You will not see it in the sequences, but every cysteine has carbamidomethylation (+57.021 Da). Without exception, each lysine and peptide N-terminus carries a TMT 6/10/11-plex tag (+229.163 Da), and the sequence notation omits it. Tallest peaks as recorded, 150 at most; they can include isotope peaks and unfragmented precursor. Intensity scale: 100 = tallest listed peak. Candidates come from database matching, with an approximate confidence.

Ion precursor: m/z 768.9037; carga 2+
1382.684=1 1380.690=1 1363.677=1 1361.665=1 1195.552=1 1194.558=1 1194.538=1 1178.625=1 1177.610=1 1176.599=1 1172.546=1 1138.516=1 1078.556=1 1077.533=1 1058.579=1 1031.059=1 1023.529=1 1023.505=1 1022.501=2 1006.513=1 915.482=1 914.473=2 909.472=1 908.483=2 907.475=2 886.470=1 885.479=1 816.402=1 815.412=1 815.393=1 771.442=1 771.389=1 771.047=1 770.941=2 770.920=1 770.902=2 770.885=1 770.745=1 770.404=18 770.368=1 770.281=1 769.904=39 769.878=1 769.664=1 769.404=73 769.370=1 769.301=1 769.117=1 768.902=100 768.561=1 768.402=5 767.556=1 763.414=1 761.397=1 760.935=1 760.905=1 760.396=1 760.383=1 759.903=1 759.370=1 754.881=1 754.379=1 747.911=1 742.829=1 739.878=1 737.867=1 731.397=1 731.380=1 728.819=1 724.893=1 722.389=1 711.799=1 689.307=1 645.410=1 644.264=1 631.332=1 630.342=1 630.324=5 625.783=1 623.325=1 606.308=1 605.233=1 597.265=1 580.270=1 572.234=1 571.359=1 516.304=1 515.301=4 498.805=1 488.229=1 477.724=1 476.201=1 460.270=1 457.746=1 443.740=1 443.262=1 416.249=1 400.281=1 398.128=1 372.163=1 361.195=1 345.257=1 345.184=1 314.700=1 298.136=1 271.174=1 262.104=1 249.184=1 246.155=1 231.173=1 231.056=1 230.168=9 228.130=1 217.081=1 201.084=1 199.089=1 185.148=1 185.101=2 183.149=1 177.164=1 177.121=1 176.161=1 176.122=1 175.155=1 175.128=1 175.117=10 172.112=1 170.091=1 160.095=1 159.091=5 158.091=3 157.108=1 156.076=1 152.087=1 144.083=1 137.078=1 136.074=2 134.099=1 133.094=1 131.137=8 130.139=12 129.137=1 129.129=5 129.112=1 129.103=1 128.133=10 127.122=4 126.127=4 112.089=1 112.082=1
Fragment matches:
- y1 +R, 175.117
- y2 +W, 361.195
- y3 +V, 460.270
- y4 +Y, 623.325
- y5 +V, 722.389
- y7 +QG, 907.475
- y8 +D, 1022.501
- y10 +GD, 1194.538
- b2 +LG, 400.281
- b3 +D, 515.301
- b4 +D, 630.324
- b6 +QG, 815.412
- b7 +V, 914.473
- b8 +Y, 1077.533
- b9 +V, 1176.599
- y1-H2O, 157.108
- y1-NH3, 158.091
- y4-NH3, 606.308
- parent-H2O 2+, 759.903
- parent-NH3 2+, 760.383
- parent 2+, 768.902
- Imm-R, 129.112
- Imm-Y, 136.074
- Imm-W, 159.091
- tag ion, 230.168
- tag reporter, 126.127
- tag reporter, 127.122
- tag reporter, 128.133
- tag reporter, 129.129
- tag reporter, 129.137
- tag reporter, 130.139
- tag reporter, 131.137
- Imm-W isotope, 160.095
- y1 isotope, 176.122
- tag ion isotope, 231.173
- b3 isotope, 516.304
- b4 isotope, 631.332
- y7 isotope, 908.483
- b7 isotope, 915.482
- y8 isotope, 1023.505
- b9 isotope, 1177.610
Putative peptide: LGDDQGVYVWR
Match confidence: confident
PTMs: only the fixed ones; Chemical formula: C67[13C]4H106N17[15N]O20; Theoretical neutral mass: 1535.7935 Da; Share of listed intensity explained: 50%; Bond coverage: 9 of 10; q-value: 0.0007; Neutral mass: 1535.793 Da

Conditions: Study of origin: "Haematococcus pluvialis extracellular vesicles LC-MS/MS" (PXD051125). Peptides were generated by digestion with trypsin.